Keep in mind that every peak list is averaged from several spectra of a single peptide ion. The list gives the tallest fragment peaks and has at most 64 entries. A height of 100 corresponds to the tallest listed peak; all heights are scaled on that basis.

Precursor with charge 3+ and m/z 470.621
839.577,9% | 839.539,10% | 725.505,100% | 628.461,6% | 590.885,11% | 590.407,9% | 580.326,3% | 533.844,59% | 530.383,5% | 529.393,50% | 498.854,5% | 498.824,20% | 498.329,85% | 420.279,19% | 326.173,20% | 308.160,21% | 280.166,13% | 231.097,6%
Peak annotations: 231.097 (b_2), 326.173 (b_3-H2O), 420.279 (y_7^2+), 498.329 (y_9^2+), 498.824 (y_9^2+ iso1), 529.393 (y_4), 533.844 (y_10^2+), 590.407 (y_11^2+), 628.461 (y_5), 725.505 (y_6), 839.539 (y_7)
Leading candidate: ETLAGVNPVIIKR - 99%
Modified residues: none; Calculated mass: 1408.8402 Da; Bonds covered: 7 of 12; Order taken from the database: E1-T2, G5-V6, I10-R13

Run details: Sample organism: Zea mays. These are CID spectra.